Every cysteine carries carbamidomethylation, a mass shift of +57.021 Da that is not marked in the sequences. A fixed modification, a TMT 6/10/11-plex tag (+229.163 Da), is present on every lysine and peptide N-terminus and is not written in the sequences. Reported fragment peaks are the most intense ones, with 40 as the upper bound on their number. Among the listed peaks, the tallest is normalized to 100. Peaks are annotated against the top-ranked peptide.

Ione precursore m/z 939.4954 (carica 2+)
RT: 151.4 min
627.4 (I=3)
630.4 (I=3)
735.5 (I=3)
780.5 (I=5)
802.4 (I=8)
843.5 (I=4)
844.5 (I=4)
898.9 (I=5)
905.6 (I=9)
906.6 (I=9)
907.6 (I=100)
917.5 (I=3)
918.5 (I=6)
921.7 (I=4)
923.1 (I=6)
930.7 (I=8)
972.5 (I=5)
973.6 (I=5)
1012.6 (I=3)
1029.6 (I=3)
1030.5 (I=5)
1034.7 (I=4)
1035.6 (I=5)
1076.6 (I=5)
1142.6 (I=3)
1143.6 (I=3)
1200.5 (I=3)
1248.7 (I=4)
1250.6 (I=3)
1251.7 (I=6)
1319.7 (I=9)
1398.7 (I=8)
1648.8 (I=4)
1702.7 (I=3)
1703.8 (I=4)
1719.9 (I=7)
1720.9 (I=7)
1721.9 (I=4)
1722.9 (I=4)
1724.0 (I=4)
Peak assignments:
1076.6	y6
1248.7	y8
630.4	b3
802.4	b5
Proposed peptide: TLWGDYYINM(ox)K [low]; or SYFSEEGIGYNIIR selected as M+1 [very low]
Another sequence also explains some of the peaks.

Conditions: The biological material was derived from Homo sapiens. Conditions of this sample: run type: fraction series; strain: Jurkat; material: cells; health: T-cell acute lymphoblastic leukemia cell line; time: 4 hours; tmt channels: vehicle (DMSO) x3, ALV1 1 µM, ALV2 1 µM; fraction: 24. Digestion of the proteins employed trypsin. The peptide ions were fragmented by CID; the mass spectrometer was Orbitrap Fusion Lumos. Fragments were measured at unit resolution, so match them within 0.5 m/z.